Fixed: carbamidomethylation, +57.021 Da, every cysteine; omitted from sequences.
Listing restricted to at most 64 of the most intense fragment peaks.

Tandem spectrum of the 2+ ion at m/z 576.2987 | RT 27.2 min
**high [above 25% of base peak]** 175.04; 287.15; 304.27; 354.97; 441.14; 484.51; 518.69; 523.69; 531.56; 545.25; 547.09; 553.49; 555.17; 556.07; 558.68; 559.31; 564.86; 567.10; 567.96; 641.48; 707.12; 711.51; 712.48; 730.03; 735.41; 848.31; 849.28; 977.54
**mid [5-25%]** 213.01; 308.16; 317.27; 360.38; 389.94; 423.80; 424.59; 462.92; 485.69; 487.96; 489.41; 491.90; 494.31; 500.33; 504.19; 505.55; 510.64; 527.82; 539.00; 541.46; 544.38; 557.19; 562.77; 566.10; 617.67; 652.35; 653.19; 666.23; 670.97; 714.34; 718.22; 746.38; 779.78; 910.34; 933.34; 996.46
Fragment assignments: 175.04: y1+; 287.15: b2-NH3+ or y2-NH3+; 304.27: b2+ or y2+; 441.14: b3+; 567.10: p-H2O++; 711.51: y5+; 712.48: y5+ isotope; 848.31: y6+; 849.28: y6+ isotope; 977.54: b7+
Peptide call: FRHPFYER
Match confidence: 70%
Competing matches: other (30%)

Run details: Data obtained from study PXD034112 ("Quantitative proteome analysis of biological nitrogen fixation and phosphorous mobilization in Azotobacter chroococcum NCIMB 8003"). Experimental condition: organism: Azotobacter chroococcum; strain: NCIMB 8003; material: cells. Cleavage enzyme: trypsin. These are CID spectra acquired on Orbitrap Fusion. Fragment masses are of low resolution, good to about 0.5 m/z.